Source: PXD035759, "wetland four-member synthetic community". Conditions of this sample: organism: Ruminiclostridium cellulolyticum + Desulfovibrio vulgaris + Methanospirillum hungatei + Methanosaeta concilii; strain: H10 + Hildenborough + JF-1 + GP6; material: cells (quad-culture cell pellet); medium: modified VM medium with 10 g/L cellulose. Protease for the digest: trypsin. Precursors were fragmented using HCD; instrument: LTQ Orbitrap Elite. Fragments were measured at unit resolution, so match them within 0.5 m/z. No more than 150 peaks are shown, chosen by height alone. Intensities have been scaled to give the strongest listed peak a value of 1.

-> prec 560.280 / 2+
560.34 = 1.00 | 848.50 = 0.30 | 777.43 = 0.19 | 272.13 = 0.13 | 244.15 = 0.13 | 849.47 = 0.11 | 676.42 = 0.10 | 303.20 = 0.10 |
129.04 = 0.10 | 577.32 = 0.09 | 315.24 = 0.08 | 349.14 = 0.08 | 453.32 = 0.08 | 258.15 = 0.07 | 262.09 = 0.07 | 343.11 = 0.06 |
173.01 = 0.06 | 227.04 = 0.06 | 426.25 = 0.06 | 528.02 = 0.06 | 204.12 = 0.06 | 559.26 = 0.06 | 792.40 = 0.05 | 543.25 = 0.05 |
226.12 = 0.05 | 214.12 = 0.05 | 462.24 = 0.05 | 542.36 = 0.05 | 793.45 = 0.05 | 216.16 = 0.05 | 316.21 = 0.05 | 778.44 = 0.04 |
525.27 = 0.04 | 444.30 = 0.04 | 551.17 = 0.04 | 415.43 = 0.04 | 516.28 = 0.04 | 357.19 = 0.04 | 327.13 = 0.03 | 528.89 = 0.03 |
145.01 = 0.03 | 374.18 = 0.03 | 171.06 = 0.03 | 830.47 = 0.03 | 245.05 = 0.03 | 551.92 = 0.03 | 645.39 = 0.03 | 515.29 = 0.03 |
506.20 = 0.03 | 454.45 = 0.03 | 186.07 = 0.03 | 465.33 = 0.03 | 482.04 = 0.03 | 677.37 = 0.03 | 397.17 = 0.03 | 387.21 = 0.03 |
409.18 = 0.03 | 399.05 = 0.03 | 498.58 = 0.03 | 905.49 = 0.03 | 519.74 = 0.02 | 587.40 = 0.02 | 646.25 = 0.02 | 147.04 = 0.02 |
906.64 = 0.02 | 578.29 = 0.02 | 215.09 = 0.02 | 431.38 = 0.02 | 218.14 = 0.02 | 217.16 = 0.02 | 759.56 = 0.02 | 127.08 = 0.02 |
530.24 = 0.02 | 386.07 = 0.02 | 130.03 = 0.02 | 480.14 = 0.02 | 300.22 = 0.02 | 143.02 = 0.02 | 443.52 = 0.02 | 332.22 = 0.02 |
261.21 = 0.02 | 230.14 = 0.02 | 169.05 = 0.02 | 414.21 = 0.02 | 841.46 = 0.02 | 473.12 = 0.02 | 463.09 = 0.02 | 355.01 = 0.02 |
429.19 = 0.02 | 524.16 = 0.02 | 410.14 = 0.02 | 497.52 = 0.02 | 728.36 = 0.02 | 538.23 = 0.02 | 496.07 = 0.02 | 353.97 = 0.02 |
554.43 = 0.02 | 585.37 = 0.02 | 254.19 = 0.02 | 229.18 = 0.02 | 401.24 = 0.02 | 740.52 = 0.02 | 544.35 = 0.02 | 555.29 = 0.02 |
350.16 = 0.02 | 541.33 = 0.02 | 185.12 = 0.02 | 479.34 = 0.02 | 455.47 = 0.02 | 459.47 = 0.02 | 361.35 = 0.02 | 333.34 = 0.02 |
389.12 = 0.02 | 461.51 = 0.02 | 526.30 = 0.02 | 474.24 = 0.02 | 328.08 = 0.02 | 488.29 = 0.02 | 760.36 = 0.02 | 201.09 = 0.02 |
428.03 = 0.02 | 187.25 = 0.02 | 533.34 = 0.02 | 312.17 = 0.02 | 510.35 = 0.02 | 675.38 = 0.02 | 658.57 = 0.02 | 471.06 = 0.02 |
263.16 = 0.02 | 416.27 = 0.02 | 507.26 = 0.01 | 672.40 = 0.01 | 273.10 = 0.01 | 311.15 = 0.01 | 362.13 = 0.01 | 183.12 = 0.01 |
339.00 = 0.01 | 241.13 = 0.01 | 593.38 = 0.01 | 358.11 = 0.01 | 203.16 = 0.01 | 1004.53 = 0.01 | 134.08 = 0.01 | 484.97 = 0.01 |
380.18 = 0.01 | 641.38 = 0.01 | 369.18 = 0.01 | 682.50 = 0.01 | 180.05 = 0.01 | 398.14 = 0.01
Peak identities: 134.08 [y1 +D], 262.09 [y2 +K], 349.14 [y3 +S], 462.24 [y4 +L], 577.32 [y5 +D], 676.42 [y6 +V], 777.43 [y7 +T], 848.50 [y8 +A], 1004.53 [y10 +GV], 173.01 [b2 +DG], 272.13 [b3 +V], 343.11 [b4 +A], 543.25 [b6 +TV], 254.19 [b3-H2O], 426.25 [b5-H2O], 525.27 [b6-H2O], 145.01 [a2], 244.15 [a3], 315.24 [a4], 515.29 [a6], 551.17 [precursor-H2O^2], 350.16 [y3+i], 463.09 [y4+i], 526.30 [b6-H2O+i], 544.35 [b6+i], 578.29 [y5+i], 677.37 [y6+i], 778.44 [y7+i], 849.47 [y8+i]
Candidate peptides:
#1 DGVATVDLSKD (near certain, 99%)
Modifications: none | Intensity explained: 32% | Protein: Cytochrome b5 (Ccel_0362, B8I5T0) | Location: 122-132 | Taxon: Ruminiclostridium cellulolyticum | Observed mass: 1118.545 Da | Peptide ends: one end was not made by the enzyme | Order not fixed by the main ion series: none